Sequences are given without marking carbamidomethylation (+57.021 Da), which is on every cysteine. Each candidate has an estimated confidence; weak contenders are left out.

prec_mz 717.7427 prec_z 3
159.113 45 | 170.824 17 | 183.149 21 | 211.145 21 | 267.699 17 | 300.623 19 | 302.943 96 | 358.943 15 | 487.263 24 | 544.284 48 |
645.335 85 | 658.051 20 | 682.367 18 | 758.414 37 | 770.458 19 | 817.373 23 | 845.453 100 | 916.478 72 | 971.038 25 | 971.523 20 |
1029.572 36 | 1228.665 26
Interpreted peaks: 487.263 -> y4; 544.284 -> y5 +G; 645.335 -> y6 +T; 758.414 -> y7 +I; 845.453 -> y8 +S; 916.478 -> y9 +A; 1029.572 -> y10 +L; 1228.665 -> y12 +AQ; 971.038 -> y19^2+; 211.145 -> b2 +LP; 682.367 -> b7; 183.149 -> a2
Shortlist:
1. LPSGEVVKIAQLASITGPQSR | 99%
Molecular formula: C94H163N27O30 | Cleavages seen: 10 of 20 | Source protein: E1A-binding protein p400 (EP400, Q96L91) | Location: 1598-1618 | Taxon: Homo sapiens | Precursor neutral mass: 2150.206 Da | Order not fixed by the main ion series: L1-P2, S3-V7, K8-I9, A10-Q11, P18-R21

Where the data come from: The sample is from Homo sapiens. Sample conditions: strain: HEK293; material: cells; extract: FLAG immunoprecipitation. Cleaved with trypsin. The measurements used Q Exactive HF as the mass spectrometer and HCD for fragmentation.